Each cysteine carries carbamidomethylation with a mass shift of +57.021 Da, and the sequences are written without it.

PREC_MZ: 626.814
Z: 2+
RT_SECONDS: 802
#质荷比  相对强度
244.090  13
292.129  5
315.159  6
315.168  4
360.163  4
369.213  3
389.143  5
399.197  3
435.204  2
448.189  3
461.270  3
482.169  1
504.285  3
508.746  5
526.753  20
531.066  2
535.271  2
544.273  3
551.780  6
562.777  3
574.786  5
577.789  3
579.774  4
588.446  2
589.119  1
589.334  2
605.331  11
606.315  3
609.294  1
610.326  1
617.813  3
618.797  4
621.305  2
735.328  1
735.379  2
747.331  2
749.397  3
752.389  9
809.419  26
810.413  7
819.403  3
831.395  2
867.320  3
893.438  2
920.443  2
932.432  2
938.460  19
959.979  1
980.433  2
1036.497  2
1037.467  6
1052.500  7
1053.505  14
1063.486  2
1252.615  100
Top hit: SLNEGFSGGEKK (0.99)
Mods: none
Calculated monoisotopic mass: 1251.6095 Da
Intensity explained: 61%
Stretches of unproven order: S1-L2, G9-K12
Peak labels: 461.270 [y4], 605.331 [y6], 752.389 [y7], 809.419 [y8], 938.460 [y9], 1052.500 [y10], 526.753 [y10^2], 315.168 [b3], 735.328 [b7], 735.379 [y7-NH3], 920.443 [y9-H2O], 574.786 [y11-NH3^2], 617.813 [prec-H2O^2], 1252.615 [prec], 292.129 [int GFS]

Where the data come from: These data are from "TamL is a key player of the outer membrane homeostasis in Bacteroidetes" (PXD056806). The sample comes from Flavobacterium johnsoniae. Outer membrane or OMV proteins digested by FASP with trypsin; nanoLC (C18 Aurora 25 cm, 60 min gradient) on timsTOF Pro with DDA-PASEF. The sample: medium: CYE medium. Protease used: trypsin. Instrument for these spectra: timsTOF Pro.